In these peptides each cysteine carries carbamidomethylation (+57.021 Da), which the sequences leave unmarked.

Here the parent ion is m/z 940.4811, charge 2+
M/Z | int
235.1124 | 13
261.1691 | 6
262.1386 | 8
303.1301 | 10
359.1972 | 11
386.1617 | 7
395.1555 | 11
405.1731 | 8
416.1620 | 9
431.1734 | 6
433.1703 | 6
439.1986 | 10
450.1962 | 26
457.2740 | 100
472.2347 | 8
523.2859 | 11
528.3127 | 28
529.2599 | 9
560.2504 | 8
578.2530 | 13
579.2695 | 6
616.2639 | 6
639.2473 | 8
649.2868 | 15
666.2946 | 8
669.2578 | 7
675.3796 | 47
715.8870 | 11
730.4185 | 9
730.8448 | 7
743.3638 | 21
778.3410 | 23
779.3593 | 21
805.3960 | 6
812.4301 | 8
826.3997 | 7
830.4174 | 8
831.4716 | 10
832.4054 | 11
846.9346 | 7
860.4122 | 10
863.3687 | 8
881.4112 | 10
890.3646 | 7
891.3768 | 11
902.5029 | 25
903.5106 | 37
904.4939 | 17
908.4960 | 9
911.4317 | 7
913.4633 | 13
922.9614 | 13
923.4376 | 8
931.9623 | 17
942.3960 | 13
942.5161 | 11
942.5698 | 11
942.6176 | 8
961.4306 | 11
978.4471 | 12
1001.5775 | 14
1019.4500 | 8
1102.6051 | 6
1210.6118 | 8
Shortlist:
  TSNFQAETVQVFAPVNK - 0.99
Elemental formula: C84H130N22O27
Calculated mass: 1878.9476 Da
Share of listed intensity explained: 44%
Cleavages seen: 10 of 16
Measured neutral mass: 1878.948 Da
Stretches of unproven order: T1-N3, Q10-V11, P14-K17
Fragment assignments:
b3	303.13
b4-NH3	433.17
b4	450.20
y4	457.27
y5	528.31
b5-H2O	560.25
b5	578.25
b6	649.29
y6	675.38
y13^2+	715.89
b7	778.34
y8	902.50
precursor-NH3^2+	931.96
b9-NH3	961.43
b9	978.45
y9	1001.58
y10	1102.61

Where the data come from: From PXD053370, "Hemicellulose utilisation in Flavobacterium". Sample species: Flavobacterium sp. F52. Recorded for this sample: strain: DSM2064 (UW101); material: whole cells; medium: minimal A medium with xyloglucan. Digestion was done with trypsin. For these measurements the instrument was Orbitrap Fusion.